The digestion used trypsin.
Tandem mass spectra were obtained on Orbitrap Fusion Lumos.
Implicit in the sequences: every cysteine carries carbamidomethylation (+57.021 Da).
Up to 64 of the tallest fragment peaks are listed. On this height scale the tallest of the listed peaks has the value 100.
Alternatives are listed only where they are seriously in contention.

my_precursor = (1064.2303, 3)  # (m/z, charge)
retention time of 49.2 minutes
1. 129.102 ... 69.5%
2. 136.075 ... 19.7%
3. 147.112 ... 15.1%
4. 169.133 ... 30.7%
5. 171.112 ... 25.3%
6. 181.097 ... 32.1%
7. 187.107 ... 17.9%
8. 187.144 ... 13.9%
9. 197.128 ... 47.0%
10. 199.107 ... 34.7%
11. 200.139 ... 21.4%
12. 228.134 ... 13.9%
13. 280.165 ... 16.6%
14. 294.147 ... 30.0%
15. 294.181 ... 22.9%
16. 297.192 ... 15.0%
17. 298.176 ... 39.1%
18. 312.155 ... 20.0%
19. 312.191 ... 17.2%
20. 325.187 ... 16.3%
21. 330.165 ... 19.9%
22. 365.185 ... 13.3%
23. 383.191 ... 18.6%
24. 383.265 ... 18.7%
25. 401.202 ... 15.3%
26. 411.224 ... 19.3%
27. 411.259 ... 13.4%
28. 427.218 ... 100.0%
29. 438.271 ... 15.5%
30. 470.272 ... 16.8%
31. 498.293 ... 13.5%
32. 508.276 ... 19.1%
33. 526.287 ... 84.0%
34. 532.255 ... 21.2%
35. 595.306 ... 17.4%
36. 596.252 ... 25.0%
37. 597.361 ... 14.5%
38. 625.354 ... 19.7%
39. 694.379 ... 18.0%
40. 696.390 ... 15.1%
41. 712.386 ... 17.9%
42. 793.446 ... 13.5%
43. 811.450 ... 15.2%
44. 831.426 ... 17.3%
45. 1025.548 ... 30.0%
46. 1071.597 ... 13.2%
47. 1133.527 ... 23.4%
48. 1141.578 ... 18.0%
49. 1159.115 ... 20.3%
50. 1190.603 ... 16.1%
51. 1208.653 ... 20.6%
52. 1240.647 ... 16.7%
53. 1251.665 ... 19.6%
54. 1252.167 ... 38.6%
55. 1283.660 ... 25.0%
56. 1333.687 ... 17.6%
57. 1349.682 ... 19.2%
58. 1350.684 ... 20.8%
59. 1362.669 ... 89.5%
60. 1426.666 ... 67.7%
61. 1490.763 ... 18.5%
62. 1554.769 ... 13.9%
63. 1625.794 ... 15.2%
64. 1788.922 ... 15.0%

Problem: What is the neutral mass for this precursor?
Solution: It is 3189.669 Da, since (m/z − 1.00728) × 3 gives that value.

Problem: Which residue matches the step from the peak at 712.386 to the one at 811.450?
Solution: Here the gap is 99.064, a match for valine (V) with its residue mass of 99.068.

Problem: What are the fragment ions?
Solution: 147.112 y1 +K, 294.147 y2 +M[Oxidation], 365.185 y3 +A, 596.252 y5 +CA, 1426.666 y12, 1554.769 y13 +K, 1625.794 y14 +A, 1190.603 y21++, 1283.660 y23++ +SV, 197.128 b2 +VP, 298.176 b3 +T, 411.259 b4 +L, 526.287 b5 +D, 625.354 b6 +V, 712.386 b7 +S, 811.450 b8 +V, 1025.548 b10 +VD, 129.102 y1-H2O, 532.255 y5-CH4SO, 1362.669 y12-CH4SO, 1490.763 y13-CH4SO, 1788.922 y16-CH4SO, 1251.665 y23-CH4SO++, 280.165 b3-H2O, 508.276 b5-H2O, 694.379 b7-H2O, 793.446 b8-H2O, 169.133 a2, 383.265 a4, 498.293 a5, 597.361 a6, 294.181 internal-PTL-H2O, 297.192 internal-AKP, 312.155 internal-TLD-H2O, 312.191 internal-PTL, 330.165 internal-TLD, 401.202 internal-DVSV, 427.218 internal-PTLD, 136.075 Y immonium, 1252.167 y23-CH4SO++ isotope

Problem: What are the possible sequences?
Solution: VPTLDVSVVDLTVNLAKPAKYEEICAAM[Oxidation]K, probability 0.99

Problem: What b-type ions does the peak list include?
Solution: b2, b3, b4, b5, b6, b7, b8 and b10.

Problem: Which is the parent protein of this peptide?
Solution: Glyceraldehyde-3-phosphate dehydrogenase (gap, A0A0S3UIF6), residues 238 to 266.

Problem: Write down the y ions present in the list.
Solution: y1, y2, y3, y5, y12, y13, y14, y21 and y23.

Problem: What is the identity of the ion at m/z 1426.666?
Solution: m/z 1426.666: y12, the last 12 residues (PAKYEEICAAMK), charge 1+.